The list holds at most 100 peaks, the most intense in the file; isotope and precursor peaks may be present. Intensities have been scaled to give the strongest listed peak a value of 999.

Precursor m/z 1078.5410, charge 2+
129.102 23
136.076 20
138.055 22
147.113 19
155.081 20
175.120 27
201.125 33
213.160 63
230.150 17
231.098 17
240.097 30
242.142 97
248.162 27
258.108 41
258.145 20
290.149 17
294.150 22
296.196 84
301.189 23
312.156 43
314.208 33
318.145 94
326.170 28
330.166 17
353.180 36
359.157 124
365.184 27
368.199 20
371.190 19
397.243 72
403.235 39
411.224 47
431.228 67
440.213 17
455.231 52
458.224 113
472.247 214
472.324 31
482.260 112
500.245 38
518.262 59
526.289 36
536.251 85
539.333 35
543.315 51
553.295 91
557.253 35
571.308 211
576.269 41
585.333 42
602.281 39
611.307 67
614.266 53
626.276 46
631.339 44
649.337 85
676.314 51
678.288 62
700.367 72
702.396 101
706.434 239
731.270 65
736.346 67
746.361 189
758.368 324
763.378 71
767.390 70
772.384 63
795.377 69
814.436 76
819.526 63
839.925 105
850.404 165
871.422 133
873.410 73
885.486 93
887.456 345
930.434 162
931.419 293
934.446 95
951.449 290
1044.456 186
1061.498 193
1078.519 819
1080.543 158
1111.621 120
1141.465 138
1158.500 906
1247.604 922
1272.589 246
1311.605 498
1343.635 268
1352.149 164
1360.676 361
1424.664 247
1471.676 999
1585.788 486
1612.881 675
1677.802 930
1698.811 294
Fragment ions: 147.113 -> y1, 294.150 -> y2, 365.184 -> y3, 536.251 -> y5, 649.337 -> y6, 763.378 -> y7, 850.404 -> y8, 951.449 -> y9, 1311.605 -> y12, 1424.664 -> y13, 871.422 -> y16++, 213.160 -> b2, 314.208 -> b3, 129.102 -> y1-H2O, 230.150 -> y2-CH4SO, 301.189 -> y3-CH4SO, 585.333 -> y6-CH4SO, 746.361 -> y7-NH3, 887.456 -> y9-CH4SO, 934.446 -> y9-NH3, 1247.604 -> y12-CH4SO, 296.196 -> b3-H2O, 397.243 -> b4-H2O, 136.076 -> Y immonium
Assignment: VLTTPGYLSC[Carbamidomethyl]LTSNLGNAM[Oxidation]K (confidence 0.99)
Modified residues: carbamidomethylation on C10 and oxidation on M19
Formula: C92H154N24O31S2
Calculated mass: 2155.0653 Da
Mass error: +1.0 ppm
Backbone bonds with an ion: 13 of 19
From protein: DEAH-box RNA/DNA helicase, putative (BN1205_009850, B9QI34)
Taxon: Toxoplasma gondii
Measured neutral mass: 2155.067 Da
Order not fixed by the main ion series: V1-L2, P5-Y7, S9-L11, G16-N17
Likely co-fragmented peptide: VTEQLIEAINNGDFEAYTK (2+, m/z 1078.03): 201.125 -> b2, 248.162 -> y2, 330.166 -> b3, 411.224 -> y3, 458.224 -> b4, 482.260 -> y4, 571.308 -> b5, 611.307 -> y5, 758.368 -> y6, 1471.676 -> y13

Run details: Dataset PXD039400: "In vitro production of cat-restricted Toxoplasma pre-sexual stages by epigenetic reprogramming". The study's record names Homo sapiens and Toxoplasma gondii RH. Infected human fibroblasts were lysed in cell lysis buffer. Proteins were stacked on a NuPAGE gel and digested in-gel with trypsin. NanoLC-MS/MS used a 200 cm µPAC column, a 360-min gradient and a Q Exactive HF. Sample conditions: strain: RH AP2XII-1 mAID / AP2XI-2 mAID; material: infected human foreskin fibroblast cells; genotype: AP2XII-1 and AP2XI-2 conditional double knockdown (auxin-inducible degron); treatment: indole-3-acetic acid (AP2 depletion); time: 48 h; medium: DMEM with 10% fetal bovine serum. Digestion protease: trypsin. The instrument was Q Exactive HF.